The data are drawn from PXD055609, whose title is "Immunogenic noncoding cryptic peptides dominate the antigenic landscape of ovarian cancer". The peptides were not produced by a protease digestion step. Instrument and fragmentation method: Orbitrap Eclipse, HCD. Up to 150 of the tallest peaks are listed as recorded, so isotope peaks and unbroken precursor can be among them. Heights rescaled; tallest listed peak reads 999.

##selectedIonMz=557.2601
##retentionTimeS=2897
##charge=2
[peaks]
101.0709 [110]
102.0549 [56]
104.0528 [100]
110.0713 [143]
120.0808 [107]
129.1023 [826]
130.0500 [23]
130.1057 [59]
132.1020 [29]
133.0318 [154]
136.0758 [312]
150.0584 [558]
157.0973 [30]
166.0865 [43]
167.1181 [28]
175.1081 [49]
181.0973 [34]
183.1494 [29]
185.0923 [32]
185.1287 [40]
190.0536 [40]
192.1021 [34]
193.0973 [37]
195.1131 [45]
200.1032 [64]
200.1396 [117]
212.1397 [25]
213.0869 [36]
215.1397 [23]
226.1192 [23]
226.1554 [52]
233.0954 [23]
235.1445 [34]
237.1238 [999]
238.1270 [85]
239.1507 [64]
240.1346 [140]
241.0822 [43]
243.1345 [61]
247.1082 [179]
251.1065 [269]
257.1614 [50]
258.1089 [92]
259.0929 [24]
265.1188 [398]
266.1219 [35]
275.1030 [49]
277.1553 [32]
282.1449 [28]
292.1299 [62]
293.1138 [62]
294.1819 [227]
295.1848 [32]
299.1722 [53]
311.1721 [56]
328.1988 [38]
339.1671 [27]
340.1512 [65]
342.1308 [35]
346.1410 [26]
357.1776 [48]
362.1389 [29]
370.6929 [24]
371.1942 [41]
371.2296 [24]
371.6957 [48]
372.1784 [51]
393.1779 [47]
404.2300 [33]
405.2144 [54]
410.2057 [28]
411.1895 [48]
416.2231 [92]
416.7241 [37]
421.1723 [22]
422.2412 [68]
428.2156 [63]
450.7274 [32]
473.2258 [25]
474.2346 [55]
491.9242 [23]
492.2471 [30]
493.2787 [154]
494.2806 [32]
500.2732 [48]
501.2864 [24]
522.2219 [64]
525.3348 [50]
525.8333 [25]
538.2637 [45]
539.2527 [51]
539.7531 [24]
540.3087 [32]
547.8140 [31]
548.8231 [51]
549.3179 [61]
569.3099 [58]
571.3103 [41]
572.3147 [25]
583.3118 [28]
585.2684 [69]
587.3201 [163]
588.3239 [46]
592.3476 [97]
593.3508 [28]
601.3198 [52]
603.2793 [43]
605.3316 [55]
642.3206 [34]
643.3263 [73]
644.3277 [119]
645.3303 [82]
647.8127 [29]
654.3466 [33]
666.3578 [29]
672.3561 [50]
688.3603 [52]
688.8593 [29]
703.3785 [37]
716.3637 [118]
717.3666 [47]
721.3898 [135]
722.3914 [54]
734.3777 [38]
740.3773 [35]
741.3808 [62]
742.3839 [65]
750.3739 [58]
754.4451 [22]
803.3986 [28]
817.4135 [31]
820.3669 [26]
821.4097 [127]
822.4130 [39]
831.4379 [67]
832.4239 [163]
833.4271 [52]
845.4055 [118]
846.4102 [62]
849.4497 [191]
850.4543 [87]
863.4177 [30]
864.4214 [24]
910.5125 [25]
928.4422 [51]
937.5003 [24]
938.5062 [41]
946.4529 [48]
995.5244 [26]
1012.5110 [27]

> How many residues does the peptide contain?
9 residues long.

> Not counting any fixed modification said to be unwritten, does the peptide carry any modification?
No modification to report.

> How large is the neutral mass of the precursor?
1112.506 Da, from (m/z − 1.00728) × 2.

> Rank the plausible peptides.
1. EYAKIEETM (confidence 0.99)

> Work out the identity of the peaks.
y1 (150.0584), y2 (251.1065), y6 (750.3739), y7 (821.4097), b2 (293.1138), b4 (492.2471), b5 (605.3316), b6 (734.3777), b7 (863.4177), y2-H2O (233.0954), y3-H2O (362.1389), y7-H2O (803.3986), b2-H2O (275.1030), b3-H2O (346.1410), b4-H2O (474.2346), b5-H2O (587.3201), b6-H2O (716.3637), b7-H2O (845.4055), b8-H2O (946.4529), a1 (102.0549), a2 (265.1188), internal KIE (371.2296), internal IEE (372.1784), internal IEET (473.2258), internal KIEE (500.2732), immonium M (104.0528), immonium Y (136.0758), a2 M+1 (266.1219), b5-H2O M+1 (588.3239), b6-H2O M+1 (717.3666), y7 M+1 (822.4130), b7-H2O M+1 (846.4102), b7 M+1 (864.4214)
Looks chimeric with: TYQEVAQKF (2+, m/z 557.28): y1 (166.0865), y2 (294.1819), b3 (393.1779), y3 (422.2412), y4 (493.2787), b4 (522.2219), y5 (592.3476), y6 (721.3898), y7 (849.4497), y8 (1012.5110)